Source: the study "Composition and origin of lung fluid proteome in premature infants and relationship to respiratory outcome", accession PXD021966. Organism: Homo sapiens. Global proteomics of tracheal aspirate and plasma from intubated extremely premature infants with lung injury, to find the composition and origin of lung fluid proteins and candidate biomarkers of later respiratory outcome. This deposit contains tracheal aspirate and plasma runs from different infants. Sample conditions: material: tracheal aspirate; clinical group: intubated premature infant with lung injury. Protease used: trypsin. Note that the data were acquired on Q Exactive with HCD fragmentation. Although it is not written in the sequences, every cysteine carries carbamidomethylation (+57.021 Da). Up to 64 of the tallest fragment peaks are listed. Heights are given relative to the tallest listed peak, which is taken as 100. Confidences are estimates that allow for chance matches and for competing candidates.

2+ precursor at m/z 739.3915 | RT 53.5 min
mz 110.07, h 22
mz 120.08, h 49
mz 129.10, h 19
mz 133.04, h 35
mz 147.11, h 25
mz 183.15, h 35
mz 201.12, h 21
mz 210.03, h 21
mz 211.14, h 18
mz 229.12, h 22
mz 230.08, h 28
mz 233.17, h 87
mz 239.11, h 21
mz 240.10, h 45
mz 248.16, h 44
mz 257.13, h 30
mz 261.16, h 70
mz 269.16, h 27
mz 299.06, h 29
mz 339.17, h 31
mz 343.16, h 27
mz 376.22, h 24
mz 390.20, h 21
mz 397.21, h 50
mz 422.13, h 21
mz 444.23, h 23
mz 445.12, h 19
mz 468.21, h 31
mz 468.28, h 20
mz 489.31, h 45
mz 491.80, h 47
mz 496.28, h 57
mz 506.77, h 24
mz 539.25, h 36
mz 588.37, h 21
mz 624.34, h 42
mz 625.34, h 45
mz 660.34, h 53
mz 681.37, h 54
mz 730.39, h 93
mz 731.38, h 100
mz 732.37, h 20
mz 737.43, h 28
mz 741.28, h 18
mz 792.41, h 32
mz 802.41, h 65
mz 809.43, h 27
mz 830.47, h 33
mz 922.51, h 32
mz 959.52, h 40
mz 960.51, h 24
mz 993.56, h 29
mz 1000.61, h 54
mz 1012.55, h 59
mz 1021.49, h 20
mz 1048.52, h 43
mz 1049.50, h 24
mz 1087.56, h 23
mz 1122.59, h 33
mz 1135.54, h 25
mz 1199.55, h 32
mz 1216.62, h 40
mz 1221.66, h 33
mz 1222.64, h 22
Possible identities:
1. QQVEALQGQVQHL - 0.99
Error: -0.0 ppm; Explained intensity: 29%; Backbone bonds with an ion: 9 of 12; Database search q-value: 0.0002; Protein: Pulmonary surfactant-associated protein D (SFTPD, P35247); Observed mass: 1476.768 Da; Order not fixed by the main ion series: V10-Q11, H12-L13
Peak assignments:
mz 110.07, h 22, label H immonium
mz 120.08, h 49, label n/a
mz 129.10, h 19, label n/a
mz 133.04, h 35, label n/a
mz 147.11, h 25, label n/a
mz 183.15, h 35, label n/a
mz 201.12, h 21, label n/a
mz 210.03, h 21, label n/a
mz 211.14, h 18, label n/a
mz 229.12, h 22, label n/a
mz 230.08, h 28, label n/a
mz 233.17, h 87, label n/a
mz 239.11, h 21, label b2-H2O
mz 240.10, h 45, label b2-NH3
mz 248.16, h 44, label n/a
mz 257.13, h 30, label b2
mz 261.16, h 70, label n/a
mz 269.16, h 27, label y2
mz 299.06, h 29, label n/a
mz 339.17, h 31, label b3-NH3
mz 343.16, h 27, label n/a
mz 376.22, h 24, label n/a
mz 390.20, h 21, label n/a
mz 397.21, h 50, label n/a
mz 422.13, h 21, label n/a
mz 444.23, h 23, label n/a
mz 445.12, h 19, label n/a
mz 468.21, h 31, label b4-NH3
mz 468.28, h 20, label n/a
mz 489.31, h 45, label n/a
mz 491.80, h 47, label n/a
mz 496.28, h 57, label y4
mz 506.77, h 24, label n/a
mz 539.25, h 36, label b5-NH3
mz 588.37, h 21, label n/a
mz 624.34, h 42, label y5
mz 625.34, h 45, label n/a
mz 660.34, h 53, label n/a
mz 681.37, h 54, label y6
mz 730.39, h 93, label prec-H2O(2+)
mz 731.38, h 100, label n/a
mz 732.37, h 20, label n/a
mz 737.43, h 28, label n/a
mz 741.28, h 18, label n/a
mz 792.41, h 32, label y7-NH3
mz 802.41, h 65, label n/a
mz 809.43, h 27, label y7
mz 830.47, h 33, label n/a
mz 922.51, h 32, label y8
mz 959.52, h 40, label n/a
mz 960.51, h 24, label n/a
mz 993.56, h 29, label y9
mz 1000.61, h 54, label n/a
mz 1012.55, h 59, label n/a
mz 1021.49, h 20, label n/a
mz 1048.52, h 43, label n/a
mz 1049.50, h 24, label n/a
mz 1087.56, h 23, label n/a
mz 1122.59, h 33, label y10
mz 1135.54, h 25, label n/a
mz 1199.55, h 32, label n/a
mz 1216.62, h 40, label n/a
mz 1221.66, h 33, label y11
mz 1222.64, h 22, label n/a